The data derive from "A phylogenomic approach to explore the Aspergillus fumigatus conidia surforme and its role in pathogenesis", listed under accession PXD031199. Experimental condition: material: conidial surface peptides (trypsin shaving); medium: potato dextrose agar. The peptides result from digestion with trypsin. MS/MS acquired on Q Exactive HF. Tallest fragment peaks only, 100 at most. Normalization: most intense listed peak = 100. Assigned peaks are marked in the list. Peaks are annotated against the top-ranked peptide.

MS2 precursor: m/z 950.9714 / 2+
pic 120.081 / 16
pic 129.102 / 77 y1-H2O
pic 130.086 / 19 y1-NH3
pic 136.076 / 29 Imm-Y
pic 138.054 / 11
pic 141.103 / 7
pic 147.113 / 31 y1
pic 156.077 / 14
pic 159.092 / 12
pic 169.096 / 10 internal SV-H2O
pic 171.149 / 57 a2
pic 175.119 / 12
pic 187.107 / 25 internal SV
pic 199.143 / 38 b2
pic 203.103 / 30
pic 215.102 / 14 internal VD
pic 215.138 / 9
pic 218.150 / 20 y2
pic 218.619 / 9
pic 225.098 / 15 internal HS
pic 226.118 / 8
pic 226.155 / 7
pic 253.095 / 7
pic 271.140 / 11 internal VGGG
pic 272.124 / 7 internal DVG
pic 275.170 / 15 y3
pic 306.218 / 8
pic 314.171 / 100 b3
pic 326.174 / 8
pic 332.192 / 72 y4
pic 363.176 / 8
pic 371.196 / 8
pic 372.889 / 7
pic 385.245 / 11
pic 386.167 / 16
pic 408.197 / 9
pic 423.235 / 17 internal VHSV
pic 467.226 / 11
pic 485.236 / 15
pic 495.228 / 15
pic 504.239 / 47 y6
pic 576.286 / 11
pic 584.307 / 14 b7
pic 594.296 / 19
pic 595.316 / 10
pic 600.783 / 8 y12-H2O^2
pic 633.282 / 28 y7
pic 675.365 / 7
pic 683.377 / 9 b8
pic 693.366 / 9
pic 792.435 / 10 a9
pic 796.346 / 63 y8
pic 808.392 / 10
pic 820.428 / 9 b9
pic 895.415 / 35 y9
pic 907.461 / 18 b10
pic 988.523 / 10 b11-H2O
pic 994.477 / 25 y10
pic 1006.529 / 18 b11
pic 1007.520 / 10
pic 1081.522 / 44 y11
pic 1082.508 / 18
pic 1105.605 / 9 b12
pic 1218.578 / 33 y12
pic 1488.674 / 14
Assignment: VVDVGGGVHSVVYEGDGGAK
Estimated confidence: 99%
Next best: n/a
Mods: none
Formula: C82H129N23O29
Matched intensity: 72%
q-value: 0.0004
Neutral mass: 1899.928 Da
Stretches of unproven order: V4-G7, G15-D16